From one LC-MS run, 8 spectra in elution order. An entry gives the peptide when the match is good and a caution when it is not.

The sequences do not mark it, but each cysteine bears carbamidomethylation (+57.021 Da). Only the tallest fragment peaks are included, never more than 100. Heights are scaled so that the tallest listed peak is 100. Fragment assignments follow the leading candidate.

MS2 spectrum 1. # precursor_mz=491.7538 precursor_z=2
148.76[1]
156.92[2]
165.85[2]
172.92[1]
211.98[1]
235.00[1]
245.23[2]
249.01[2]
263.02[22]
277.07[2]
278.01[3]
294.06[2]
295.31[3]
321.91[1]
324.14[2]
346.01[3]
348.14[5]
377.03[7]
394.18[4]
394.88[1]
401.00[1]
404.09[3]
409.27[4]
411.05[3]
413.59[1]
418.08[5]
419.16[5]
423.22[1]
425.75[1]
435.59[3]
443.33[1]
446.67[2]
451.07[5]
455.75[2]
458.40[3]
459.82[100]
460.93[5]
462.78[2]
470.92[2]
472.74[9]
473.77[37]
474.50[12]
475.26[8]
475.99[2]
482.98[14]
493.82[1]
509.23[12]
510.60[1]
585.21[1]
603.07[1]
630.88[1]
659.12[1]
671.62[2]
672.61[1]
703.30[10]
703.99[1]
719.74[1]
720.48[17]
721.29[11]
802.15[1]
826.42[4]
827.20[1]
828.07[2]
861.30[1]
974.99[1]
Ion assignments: none
Sequences that fit: unassigned

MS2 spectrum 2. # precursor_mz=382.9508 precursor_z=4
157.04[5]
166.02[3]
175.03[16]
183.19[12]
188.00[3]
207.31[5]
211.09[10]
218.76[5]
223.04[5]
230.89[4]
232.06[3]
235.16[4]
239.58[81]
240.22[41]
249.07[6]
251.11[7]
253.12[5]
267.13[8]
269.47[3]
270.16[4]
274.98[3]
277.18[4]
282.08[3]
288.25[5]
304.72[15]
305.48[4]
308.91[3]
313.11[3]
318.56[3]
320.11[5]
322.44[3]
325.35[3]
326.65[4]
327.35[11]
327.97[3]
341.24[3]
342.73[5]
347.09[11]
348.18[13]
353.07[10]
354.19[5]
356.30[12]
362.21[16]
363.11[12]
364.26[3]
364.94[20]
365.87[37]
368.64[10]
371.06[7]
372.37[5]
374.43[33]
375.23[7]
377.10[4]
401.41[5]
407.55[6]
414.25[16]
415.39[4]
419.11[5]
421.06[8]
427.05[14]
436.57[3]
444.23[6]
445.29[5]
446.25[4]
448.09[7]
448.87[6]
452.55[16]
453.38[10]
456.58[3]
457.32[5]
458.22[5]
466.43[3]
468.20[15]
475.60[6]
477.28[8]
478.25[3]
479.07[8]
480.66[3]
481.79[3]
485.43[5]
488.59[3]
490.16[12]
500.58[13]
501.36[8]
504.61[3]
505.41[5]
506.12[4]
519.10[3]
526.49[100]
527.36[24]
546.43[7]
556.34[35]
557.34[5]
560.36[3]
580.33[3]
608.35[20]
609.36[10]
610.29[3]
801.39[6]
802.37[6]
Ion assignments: none
Sequences that fit: not identified

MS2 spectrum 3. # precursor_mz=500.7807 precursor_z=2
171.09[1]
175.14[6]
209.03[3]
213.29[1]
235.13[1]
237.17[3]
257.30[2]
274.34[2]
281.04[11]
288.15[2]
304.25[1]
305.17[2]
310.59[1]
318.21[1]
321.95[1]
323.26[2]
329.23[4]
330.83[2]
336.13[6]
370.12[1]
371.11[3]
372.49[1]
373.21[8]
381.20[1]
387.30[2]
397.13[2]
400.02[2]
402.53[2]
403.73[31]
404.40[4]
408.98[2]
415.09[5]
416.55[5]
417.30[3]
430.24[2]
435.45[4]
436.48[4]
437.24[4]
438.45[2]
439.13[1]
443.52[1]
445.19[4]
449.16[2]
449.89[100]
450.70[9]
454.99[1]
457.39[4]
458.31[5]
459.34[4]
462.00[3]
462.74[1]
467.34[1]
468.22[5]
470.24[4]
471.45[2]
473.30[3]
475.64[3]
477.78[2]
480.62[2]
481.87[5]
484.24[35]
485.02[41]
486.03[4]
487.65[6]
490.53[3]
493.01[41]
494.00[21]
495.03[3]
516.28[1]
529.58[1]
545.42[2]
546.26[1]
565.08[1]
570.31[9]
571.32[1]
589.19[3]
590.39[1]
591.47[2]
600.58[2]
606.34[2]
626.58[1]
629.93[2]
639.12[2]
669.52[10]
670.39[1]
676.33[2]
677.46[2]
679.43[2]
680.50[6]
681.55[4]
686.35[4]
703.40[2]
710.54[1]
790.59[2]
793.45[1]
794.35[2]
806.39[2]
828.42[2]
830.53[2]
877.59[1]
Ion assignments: none
Sequences that fit: unassigned

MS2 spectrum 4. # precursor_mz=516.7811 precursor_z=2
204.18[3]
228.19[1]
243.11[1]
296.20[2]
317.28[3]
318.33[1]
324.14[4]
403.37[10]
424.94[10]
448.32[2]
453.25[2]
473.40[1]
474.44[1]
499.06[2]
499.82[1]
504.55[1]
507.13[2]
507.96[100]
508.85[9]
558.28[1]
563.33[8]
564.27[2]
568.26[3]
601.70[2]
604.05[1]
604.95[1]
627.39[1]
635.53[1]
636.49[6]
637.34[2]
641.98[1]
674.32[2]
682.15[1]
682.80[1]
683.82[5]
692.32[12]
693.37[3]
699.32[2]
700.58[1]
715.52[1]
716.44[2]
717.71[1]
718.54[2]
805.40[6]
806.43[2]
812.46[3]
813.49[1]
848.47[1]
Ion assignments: y2 +GK = 204.18; y3 +L = 317.28; y4 +M = 448.32; y5 +D = 563.33; y6 +E = 692.32; y7 +I = 805.40; y7^2 = 403.37; b6 = 716.44; b3-NH3 = 324.14; b4-NH3 = 453.25; b5-NH3 = 568.26; b6-NH3 = 699.32; b7-NH3 = 812.46; prec-H2O^2 = 507.96; y5 M+1 = 564.27; y6 M+1 = 693.37; y7 M+1 = 806.43; b7-NH3 M+1 = 813.49
Sequences that fit:
- QVIEDMLGK - highly likely, 95%
Mods: none

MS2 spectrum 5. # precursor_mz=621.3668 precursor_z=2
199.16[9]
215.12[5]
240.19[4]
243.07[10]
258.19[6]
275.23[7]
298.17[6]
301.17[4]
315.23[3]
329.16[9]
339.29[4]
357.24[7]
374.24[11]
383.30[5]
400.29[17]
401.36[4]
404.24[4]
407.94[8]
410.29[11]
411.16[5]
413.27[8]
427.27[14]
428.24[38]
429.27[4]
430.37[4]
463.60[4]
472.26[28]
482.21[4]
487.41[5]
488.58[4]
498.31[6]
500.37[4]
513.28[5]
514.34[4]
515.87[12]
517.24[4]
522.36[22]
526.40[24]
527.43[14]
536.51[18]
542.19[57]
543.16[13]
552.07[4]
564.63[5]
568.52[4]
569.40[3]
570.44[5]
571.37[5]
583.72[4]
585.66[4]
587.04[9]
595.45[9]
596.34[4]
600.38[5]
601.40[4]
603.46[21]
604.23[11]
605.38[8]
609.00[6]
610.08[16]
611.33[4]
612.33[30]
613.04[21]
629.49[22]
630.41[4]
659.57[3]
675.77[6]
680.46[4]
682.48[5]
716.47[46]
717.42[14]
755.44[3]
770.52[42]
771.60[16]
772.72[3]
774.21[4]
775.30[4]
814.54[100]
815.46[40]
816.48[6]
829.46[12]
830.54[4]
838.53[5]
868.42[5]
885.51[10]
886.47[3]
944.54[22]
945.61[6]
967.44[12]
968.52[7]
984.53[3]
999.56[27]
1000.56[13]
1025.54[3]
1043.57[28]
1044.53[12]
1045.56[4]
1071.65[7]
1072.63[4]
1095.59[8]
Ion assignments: y5 = 542.19; y6 +S = 629.49; y7 +S = 716.47; y8 +L = 829.46; y9 +D = 944.54; y10 +V = 1043.57; y10^2 = 522.36; b2 +VV = 199.16; b3 +V = 298.17; b4 +D = 413.27; b5 +L = 526.40; b11 = 1095.59; y4-H2O = 427.27; y4-NH3 = 428.24; y10-H2O = 1025.54; b6-H2O = 595.45; b7-H2O = 682.48; a5 = 498.31; y4-NH3 M+1 = 429.27; y5 M+1 = 543.16; b6-H2O M+1 = 596.34; y6 M+1 = 630.41; y7 M+1 = 717.42; y8 M+1 = 830.54; y9 M+1 = 945.61; y10 M+1 = 1044.53
Sequences that fit:
- VVVDLSSPNLAK - highly likely, 90%
- VVVDLSSNPLAK - less likely, 5%
The order of two neighbouring residues is in doubt.
Mods: none

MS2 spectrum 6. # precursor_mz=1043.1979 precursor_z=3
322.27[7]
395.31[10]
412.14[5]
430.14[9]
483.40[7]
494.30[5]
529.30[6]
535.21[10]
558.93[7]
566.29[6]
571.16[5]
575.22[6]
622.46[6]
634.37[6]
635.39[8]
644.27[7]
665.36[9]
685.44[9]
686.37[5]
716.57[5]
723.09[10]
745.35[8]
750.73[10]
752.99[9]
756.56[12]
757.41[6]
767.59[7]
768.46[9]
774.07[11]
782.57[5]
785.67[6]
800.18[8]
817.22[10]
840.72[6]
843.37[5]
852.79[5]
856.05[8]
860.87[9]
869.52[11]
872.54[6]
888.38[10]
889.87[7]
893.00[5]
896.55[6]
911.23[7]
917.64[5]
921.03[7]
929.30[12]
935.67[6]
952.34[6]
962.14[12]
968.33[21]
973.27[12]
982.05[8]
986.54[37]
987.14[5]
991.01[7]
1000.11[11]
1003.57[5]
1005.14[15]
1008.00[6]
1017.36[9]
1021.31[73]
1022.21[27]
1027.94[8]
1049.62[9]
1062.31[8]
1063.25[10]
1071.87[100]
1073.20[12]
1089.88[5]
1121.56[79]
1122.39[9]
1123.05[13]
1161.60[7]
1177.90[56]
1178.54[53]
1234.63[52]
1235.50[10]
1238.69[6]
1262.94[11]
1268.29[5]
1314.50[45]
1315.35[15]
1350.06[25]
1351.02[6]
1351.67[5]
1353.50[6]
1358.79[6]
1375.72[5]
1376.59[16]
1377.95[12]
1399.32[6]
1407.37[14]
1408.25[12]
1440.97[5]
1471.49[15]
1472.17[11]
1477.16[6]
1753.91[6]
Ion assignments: y2 +FR = 322.27; y8 = 1049.62; y11 +PTQ = 1375.72; y16^2 = 1021.31; y17^2 +T = 1071.87; y19^2 +LV = 1177.90; y20^2 +L = 1234.63; y21^2 +C = 1314.50; y22^2 +A = 1350.06; y23^2 +D = 1407.37; y25^2 +GA = 1471.49; b5 = 430.14; b10 = 986.54; b26^2 = 1477.16; b5-H2O = 412.14; b9-H2O = 869.52; b13-H2O^2 = 665.36
Sequences that fit:
- SVGADACLLVTPYYNKPTQEGLYQHFR - almost certain, 99%
Mods: only the fixed ones

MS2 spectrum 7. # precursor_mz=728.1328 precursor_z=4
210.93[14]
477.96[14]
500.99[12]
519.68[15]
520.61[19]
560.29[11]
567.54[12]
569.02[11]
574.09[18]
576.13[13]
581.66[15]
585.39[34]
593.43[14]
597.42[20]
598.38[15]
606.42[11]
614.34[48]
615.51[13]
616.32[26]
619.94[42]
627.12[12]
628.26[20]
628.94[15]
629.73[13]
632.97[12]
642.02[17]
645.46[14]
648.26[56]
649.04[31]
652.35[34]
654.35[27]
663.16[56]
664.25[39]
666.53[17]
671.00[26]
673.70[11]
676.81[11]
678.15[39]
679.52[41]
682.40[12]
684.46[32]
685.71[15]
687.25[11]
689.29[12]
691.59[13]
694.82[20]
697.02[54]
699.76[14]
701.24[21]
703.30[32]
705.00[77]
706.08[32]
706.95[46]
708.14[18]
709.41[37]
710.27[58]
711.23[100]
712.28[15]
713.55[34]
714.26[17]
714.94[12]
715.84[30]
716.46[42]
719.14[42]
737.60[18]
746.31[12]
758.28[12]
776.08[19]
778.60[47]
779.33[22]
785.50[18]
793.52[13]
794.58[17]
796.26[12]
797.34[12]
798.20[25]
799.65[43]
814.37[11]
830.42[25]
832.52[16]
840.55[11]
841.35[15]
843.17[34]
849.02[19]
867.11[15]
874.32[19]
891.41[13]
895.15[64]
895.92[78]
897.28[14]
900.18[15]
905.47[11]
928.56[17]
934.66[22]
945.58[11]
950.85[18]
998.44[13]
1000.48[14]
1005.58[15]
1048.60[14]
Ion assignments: none
Sequences that fit: unknown

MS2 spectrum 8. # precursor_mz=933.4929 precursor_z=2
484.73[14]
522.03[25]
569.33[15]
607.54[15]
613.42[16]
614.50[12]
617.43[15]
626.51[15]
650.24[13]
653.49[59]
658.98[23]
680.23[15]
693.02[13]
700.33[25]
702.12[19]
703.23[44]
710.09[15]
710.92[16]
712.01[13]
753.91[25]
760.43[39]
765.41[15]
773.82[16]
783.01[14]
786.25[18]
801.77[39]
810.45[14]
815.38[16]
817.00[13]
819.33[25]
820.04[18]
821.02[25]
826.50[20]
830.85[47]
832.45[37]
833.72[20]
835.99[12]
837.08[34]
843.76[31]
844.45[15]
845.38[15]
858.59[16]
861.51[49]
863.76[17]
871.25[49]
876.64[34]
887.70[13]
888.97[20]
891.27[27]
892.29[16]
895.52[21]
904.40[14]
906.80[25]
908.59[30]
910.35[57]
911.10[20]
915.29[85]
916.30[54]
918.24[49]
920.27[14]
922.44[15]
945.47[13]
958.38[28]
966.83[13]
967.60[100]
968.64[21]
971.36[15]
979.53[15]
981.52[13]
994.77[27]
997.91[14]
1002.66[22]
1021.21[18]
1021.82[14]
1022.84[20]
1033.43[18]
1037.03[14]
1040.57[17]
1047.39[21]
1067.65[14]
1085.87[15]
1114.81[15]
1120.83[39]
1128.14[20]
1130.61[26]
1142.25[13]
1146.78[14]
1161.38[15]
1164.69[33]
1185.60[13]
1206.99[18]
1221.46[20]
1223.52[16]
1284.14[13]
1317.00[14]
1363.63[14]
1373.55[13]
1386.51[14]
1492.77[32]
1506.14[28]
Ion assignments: none
Sequences that fit: no confident match

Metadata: Cells washed in phosphate buffer, sonicated, proteins precipitated with 2D Clean-Up kit, resuspended in urea buffer; label-free LC-MS/MS on Orbitrap Fusion. Sample details: organism: Azotobacter chroococcum; strain: NCIMB 8003; material: cells. The digest was prepared with trypsin. Precursors were fragmented using CID; instrument: Orbitrap Fusion. Fragment masses are of low resolution, good to about 0.5 m/z.